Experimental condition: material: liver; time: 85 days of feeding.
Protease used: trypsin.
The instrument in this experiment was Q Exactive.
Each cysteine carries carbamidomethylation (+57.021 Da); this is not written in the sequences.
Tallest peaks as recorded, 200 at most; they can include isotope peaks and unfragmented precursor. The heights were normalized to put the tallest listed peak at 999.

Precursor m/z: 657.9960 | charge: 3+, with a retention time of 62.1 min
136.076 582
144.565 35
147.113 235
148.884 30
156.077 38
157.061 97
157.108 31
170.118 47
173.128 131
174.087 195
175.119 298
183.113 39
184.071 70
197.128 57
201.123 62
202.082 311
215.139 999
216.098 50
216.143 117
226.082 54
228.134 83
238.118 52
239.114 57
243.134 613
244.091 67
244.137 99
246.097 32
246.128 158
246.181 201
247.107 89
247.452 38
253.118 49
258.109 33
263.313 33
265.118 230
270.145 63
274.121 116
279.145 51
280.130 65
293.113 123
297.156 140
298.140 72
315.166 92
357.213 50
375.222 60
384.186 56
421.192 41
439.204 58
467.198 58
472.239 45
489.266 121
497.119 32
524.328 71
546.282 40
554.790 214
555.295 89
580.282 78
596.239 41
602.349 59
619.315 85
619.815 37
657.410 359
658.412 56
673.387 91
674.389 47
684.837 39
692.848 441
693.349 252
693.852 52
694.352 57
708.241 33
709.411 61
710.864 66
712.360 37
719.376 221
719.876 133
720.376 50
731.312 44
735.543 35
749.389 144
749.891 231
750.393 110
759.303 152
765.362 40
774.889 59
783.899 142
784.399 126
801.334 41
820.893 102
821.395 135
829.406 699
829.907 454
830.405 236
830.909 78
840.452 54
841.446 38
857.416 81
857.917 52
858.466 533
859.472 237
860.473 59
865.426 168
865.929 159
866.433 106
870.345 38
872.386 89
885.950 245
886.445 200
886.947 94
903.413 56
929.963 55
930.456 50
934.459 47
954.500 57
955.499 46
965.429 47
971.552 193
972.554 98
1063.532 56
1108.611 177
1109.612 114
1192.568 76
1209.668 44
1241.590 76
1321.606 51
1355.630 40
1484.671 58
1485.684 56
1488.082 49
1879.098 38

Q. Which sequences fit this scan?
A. LEYEGGNTHIGQALNEVK
Probability correct: 99%

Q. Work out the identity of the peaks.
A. {"215.139": "a2", "243.134": "b2", "136.076": "imm Y", "858.466": "y8", "859.472": "y8 M+1", "147.113": "y1", "719.376": "y14 2+", "246.181": "y2", "971.552": "y9", "1108.611": "y10", "865.426": "y16 2+", "865.929": "y16 2+ M+1", "783.899": "y15 2+", "719.876": "y14 2+ M+1", "784.399": "y15 2+ M+1", "489.266": "y4", "216.143": "a2 M+1", "1109.612": "y10 M+1", "866.433": "y16 2+ M+2", "244.137": "b2 M+1", "972.554": "y9 M+1", "673.387": "y6", "244.091": "internal-EGG", "710.864": "y14-NH3 2+", "375.222": "y3", "860.473": "y8 M+2", "774.889": "y15-H2O 2+", "602.349": "y5", "226.082": "internal-EGG-H2O", "840.452": "y8-H2O", "357.213": "y3-H2O", "720.376": "y14 2+ M+2", "674.389": "y6 M+1", "472.239": "y4-NH3", "1209.668": "y11"}

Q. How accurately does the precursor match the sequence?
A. Theory gives m/z 657.9972; the error is then -1.8 ppm.

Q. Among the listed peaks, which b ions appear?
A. b2.

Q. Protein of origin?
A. Collagen type VI alpha 6 chain (LOC127362986, A0A8P4G331), residues 1253 to 1270.

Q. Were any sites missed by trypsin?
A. Zero.